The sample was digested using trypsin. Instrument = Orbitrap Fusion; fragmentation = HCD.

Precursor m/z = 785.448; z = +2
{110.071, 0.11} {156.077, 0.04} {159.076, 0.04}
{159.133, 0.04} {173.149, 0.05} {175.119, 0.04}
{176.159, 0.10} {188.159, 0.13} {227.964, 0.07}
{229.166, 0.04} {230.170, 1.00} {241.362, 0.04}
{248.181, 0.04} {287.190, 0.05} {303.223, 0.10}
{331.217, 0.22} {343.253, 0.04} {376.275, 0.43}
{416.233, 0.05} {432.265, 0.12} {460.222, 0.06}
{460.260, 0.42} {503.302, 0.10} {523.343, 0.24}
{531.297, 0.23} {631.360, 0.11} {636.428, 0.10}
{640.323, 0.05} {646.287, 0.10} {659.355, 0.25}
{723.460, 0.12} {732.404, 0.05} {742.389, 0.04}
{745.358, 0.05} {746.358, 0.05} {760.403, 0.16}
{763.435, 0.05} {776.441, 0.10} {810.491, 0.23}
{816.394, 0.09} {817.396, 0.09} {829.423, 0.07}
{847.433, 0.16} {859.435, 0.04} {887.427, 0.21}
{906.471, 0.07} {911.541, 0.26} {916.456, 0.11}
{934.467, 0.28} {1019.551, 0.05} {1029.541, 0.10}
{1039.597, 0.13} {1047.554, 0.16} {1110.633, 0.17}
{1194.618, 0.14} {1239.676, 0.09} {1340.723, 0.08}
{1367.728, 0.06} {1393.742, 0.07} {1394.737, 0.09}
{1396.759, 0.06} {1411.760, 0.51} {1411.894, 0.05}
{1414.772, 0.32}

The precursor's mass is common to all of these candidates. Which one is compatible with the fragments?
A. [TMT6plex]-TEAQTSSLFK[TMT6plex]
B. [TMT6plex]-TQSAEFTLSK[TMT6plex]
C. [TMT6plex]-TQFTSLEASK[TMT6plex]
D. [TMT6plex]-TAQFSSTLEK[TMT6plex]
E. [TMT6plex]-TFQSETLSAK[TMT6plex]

[TMT6plex]-TEAQTSSLFK[TMT6plex], labeled A.

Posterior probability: 0.99
Identified fragments: 230.170 -> tag ion, 303.223 -> a1+, 331.217 -> b1+, 376.275 -> y1+, 432.265 -> a2+, 460.260 -> b2+, 503.302 -> a3+, 523.343 -> y2+, 531.297 -> b3+, 631.360 -> a4+, 636.428 -> y3+, 659.355 -> b4+, 723.460 -> y4+, 732.404 -> a5+, 742.389 -> b5-H2O+, 760.403 -> b5+, 776.441 -> precursor-H2O++, 810.491 -> y5+, 829.423 -> b6-H2O+, 847.433 -> b6+, 906.471 -> a7+, 911.541 -> y6+, 916.456 -> b7-H2O+, 934.467 -> b7+, 1019.551 -> a8+, 1029.541 -> b8-H2O+, 1039.597 -> y7+, 1047.554 -> b8+, 1110.633 -> y8+, 1194.618 -> b9+, 1239.676 -> y9+